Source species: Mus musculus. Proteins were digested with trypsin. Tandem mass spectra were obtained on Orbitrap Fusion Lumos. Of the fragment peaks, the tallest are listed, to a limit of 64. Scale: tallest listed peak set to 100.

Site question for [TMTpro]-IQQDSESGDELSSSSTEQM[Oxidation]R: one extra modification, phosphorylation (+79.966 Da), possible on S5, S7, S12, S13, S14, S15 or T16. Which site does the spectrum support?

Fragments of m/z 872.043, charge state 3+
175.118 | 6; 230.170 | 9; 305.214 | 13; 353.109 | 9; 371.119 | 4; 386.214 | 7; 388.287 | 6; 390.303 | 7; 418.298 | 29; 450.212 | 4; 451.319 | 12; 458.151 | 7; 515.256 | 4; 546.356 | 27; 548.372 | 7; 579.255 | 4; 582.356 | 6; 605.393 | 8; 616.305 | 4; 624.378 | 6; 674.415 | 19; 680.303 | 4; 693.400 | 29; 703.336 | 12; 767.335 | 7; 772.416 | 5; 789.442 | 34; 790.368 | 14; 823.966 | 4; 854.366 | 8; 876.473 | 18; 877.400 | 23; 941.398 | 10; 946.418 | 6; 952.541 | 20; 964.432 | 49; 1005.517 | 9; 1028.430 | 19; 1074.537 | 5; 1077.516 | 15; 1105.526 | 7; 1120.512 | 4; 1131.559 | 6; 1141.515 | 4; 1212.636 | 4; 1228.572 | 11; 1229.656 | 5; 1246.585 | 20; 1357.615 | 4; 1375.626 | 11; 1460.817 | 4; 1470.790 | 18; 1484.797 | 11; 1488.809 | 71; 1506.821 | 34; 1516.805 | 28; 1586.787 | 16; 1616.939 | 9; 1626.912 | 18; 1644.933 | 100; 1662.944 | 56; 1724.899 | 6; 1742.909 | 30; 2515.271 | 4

With the modification at S7, the peptide reads [TMTpro]-IQQDSES[Phospho]GDELSSSSTEQM[Oxidation]R. A modification at S7 accounts for b5 at 876.473 and b6 at 1005.517, whereas one at S5 does not. The modification must be on S7, not on S12, to fit y9 at 1028.430 and y10 at 1141.515. A modification at S7 accounts for y8 at 941.398, y9 at 1028.430 and y10 at 1141.515, whereas one at S13 does not.

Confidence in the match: confident
Ions assigned:
* 175.118 = y1
* 450.212 = y3
* 579.255 = y4
* 680.303 = y5
* 767.335 = y6
* 854.366 = y7
* 941.398 = y8
* 1028.430 = y9
* 1141.515 = y10
* 418.298 = b1
* 546.356 = b2
* 674.415 = b3
* 789.442 = b4
* 876.473 = b5
* 1005.517 = b6
* 386.214 = y3-CH4SO
* 515.256 = y4-CH4SO
* 616.305 = y5-CH4SO
* 703.336 = y6-CH4SO
* 790.368 = y7-CH4SO
* 877.400 = y8-CH4SO
* 964.432 = y9-CH4SO
* 1077.516 = y10-CH4SO
* 772.416 = b4-NH3
* 1074.537 = b7-H3PO4
* 1131.559 = b8-H3PO4
* 1246.585 = b9-H3PO4
* 1375.626 = b10-H3PO4
* 390.303 = a1
* 305.214 = tag ion